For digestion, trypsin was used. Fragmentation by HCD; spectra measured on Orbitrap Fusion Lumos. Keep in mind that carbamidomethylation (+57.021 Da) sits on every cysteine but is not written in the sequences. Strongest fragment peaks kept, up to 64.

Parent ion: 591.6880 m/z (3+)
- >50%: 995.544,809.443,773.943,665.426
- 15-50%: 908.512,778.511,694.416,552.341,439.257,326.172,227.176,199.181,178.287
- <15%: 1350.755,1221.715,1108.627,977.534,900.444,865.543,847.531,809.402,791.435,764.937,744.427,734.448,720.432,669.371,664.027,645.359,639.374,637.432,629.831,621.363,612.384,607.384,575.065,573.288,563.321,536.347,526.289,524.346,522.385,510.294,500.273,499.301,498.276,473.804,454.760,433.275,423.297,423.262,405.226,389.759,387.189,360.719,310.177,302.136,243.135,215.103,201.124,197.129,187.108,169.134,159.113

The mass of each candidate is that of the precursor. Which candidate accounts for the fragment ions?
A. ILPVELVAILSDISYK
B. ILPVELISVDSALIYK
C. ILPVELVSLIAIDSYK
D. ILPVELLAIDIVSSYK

Selected: B, ILPVELISVDSALIYK.

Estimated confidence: near certain, 99%
Fragment assignments: SV-CO internal = 159.113; PV-CO internal = 169.134; SV internal = 187.108; PV internal = 197.129; a2 = 199.181; IS internal = 201.124; VD internal = 215.103; b2 = 227.176; EL internal = 243.135; SVD internal = 302.136; y2 = 310.177; PVE internal = 326.172; DSAL internal = 387.189; y7^2 = 405.226; y3 = 423.262; b4 = 423.297; LPVE internal = 439.257; y8^2 = 454.760; y9^2 = 498.276; a5 = 524.346; y4 = 536.347; b5 = 552.341; y5 = 607.384; a6 = 637.432; PVELIS internal = 639.374; b6 = 665.426; y6 = 694.416; y14-H2O^2 = 764.937; y14^2 = 773.943; b7 = 778.511; y7-H2O = 791.435; y7 = 809.443; b8-H2O = 847.531; b8 = 865.543; y8 = 908.512; y9-H2O = 977.534; y9 = 995.544; y10 = 1108.627; y11 = 1221.715; y12 = 1350.755